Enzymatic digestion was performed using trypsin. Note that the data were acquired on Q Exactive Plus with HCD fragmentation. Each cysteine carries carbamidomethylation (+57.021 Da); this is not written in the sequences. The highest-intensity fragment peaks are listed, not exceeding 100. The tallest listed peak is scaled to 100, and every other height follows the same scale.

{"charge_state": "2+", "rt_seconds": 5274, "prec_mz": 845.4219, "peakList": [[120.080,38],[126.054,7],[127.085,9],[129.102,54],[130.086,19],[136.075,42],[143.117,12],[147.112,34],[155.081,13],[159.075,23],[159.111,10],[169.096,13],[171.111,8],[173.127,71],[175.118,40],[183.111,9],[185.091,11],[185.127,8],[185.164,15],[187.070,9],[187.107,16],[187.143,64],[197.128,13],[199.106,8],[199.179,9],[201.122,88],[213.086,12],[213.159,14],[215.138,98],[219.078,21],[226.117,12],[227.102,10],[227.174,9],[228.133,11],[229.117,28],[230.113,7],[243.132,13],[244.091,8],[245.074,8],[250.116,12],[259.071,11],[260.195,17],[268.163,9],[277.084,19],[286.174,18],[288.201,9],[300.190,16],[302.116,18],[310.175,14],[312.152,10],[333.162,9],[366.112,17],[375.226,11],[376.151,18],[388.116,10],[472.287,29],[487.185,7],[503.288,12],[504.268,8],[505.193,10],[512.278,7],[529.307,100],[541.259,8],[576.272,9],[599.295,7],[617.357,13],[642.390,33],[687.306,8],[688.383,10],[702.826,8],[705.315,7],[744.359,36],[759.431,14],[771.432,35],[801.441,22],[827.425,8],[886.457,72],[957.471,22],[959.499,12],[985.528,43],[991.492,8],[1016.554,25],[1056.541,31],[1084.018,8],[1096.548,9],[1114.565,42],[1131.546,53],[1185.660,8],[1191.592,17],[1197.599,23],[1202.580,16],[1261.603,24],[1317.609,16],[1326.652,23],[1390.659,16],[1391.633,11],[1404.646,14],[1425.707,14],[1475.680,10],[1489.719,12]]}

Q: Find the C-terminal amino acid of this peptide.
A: R = arginine.

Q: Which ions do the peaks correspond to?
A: y1 +R = 175.118, y2 +L = 288.201, y4 +PS = 472.287, y5 +G = 529.307, y6 +I = 642.390, y7 +E = 771.432, y8 +D = 886.457, y9 +V = 985.528, y10 +Q[Deamidated] = 1114.565, y11 +M[Oxidation] = 1261.603, y13 +VE = 1489.719, b2 +TV = 201.122, b3 +V = 300.190, b5 +EM[Oxidation] = 576.272, b6 +Q[Deamidated] = 705.315, y5-NH3 = 512.278, y10-H2O = 1096.548, y11-CH4SO = 1197.599, y12-CH4SO = 1326.652, y13-CH4SO = 1425.707, b2-H2O = 183.111, a2 = 173.127, int. IGP = 268.163, int. VEM[Oxidation] = 376.151, int. VEM[Oxidation]Q[Deamidated] = 505.193

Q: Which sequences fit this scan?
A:
1) TVVEM[Oxidation]Q[Deamidated]VDEIGPSLR (high)

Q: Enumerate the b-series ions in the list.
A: b2, b3, b5 and b6.

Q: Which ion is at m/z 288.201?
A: m/z 288.201 = y2; the last 2 residues (LR), charge 1+.

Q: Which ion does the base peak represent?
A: The peak at m/z 529.307 is the ion y5, which here means the last 5 residues (GPSLR), charge 1+.

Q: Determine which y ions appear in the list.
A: y1, y2, y4, y5, y6, y7, y8, y9, y10, y11 and y13.